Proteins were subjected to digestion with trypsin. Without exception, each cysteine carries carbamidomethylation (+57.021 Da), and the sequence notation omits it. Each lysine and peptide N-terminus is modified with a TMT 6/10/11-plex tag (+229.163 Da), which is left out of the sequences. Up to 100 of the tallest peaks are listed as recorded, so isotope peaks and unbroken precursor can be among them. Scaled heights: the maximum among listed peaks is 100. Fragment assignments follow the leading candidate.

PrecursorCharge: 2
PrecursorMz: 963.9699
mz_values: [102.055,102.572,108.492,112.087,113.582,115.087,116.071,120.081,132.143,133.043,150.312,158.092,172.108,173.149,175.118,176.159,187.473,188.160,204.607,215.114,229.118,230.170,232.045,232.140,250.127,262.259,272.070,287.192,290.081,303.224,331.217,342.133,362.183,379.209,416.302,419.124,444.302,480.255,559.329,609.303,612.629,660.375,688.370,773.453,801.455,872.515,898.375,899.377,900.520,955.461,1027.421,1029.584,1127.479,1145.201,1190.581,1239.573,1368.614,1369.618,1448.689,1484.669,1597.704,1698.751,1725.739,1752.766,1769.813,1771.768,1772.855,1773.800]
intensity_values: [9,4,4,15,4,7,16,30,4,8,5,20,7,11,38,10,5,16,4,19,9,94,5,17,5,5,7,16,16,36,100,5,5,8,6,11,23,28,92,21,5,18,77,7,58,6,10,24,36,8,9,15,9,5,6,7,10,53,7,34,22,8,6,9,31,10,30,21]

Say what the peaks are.
331.217 b1, 230.170 whole tag, 559.329 b3, 688.370 b4, 801.455 b5, 175.118 y1, 303.224 a1, 900.520 b6, 120.081 imm. F, 480.255 y4, 444.302 b2, 609.303 y5, 158.092 y1-NH3, 215.114 y2-NH3, 660.375 a4, 232.140 y2, 290.081 internal EC, 112.087 imm. R-NH3, 1029.584 b7, 419.124 internal ECE, 898.375 y7, 1368.614 y11, 1027.421 y8, 102.055 imm. E, 229.118 internal ID, 379.209 y3, 133.043 imm. C(cam), 955.461 prec-NH3++, 272.070 internal EC-H2O, 1239.573 y10, 416.302 a2, 362.183 y3-NH3

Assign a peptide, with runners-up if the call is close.
TIDELVECEETFGR
Confidence in the match: near certain
Lower-ranked matches: none found

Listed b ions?
b1, b2, b3, b4, b5, b6 and b7.

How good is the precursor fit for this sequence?
Theoretical m/z 963.9695; mass error +0.5 ppm.

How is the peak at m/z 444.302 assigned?
m/z: 444.302 | Ion: b2 | Description: the first 2 residues (TI), charge 1+